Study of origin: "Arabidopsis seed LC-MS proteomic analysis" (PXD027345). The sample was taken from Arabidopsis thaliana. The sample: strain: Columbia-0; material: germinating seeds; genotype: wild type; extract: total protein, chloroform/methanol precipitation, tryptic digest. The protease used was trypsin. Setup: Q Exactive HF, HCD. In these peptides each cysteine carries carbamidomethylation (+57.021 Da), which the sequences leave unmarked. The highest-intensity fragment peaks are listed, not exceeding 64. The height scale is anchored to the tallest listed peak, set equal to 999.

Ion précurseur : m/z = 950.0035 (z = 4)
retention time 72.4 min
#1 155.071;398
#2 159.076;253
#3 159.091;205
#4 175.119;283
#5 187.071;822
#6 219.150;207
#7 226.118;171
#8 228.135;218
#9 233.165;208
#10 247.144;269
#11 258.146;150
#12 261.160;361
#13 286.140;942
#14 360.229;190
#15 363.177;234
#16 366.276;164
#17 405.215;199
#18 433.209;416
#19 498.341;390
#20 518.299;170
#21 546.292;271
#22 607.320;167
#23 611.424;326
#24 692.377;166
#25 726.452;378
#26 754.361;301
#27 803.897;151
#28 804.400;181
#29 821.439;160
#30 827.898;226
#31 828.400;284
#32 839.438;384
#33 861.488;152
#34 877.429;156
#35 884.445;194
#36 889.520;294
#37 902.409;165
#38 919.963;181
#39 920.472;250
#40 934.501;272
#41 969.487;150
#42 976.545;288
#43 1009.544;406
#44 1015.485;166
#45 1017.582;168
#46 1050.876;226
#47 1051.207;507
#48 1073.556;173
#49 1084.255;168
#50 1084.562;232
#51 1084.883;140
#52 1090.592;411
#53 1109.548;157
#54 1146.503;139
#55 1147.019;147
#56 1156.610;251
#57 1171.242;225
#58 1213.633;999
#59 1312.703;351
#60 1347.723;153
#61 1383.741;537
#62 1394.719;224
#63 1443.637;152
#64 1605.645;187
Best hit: not identified
Measured neutral mass: 3795.985 Da